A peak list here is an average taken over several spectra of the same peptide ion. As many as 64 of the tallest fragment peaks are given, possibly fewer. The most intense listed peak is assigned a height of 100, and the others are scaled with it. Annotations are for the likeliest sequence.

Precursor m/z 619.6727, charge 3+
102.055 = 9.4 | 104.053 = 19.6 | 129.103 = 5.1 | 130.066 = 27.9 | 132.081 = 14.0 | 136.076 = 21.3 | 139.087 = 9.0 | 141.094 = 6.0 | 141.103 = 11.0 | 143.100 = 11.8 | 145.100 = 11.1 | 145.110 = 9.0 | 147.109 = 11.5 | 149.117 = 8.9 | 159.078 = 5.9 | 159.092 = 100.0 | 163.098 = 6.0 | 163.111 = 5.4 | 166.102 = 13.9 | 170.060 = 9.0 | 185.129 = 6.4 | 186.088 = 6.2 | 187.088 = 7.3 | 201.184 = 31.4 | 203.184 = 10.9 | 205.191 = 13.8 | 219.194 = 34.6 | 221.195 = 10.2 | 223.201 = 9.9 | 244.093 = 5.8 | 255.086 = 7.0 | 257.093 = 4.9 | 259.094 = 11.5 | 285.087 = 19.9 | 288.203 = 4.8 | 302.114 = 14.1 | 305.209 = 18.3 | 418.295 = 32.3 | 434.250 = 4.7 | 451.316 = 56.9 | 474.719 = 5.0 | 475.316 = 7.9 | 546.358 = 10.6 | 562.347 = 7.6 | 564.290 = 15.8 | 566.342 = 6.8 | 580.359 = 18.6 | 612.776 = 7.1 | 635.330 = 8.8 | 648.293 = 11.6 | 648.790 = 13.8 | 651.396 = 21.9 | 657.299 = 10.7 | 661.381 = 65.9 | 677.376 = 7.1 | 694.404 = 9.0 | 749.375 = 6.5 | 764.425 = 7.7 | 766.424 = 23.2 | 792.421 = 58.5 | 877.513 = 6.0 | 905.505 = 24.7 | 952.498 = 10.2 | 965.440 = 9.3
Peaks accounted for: 451.316 (y1 +K(itraq8)), 580.359 (y2 +E), 651.396 (y3 +A), 766.424 (y4 +D), 952.498 (y5 +W), 418.295 (b1 +(itraq8)-I), 475.316 (b2 +G), 546.358 (b3 +A), 661.381 (b4 +N(deam)), 792.421 (b5 +M), 905.505 (b6 +I), 562.347 (y2-H2O), 764.425 (a5), 877.513 (a6), 244.093 (int. GAN(deam)), 302.114 (int. WD), 102.055 (imm. E), 104.053 (imm. M), 159.092 (imm. W), 305.209 (whole tag)
Putative peptide: (itraq8)-IGAN(deam)MIWDAEK(itraq8) (99%)
Cleavages seen: 10 of 10 | Source protein: Cysteine synthase A (cysK, P0ABK5) | Order taken from the database: none

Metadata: Species of origin: Escherichia coli. How were the ions fragmented? By HCD.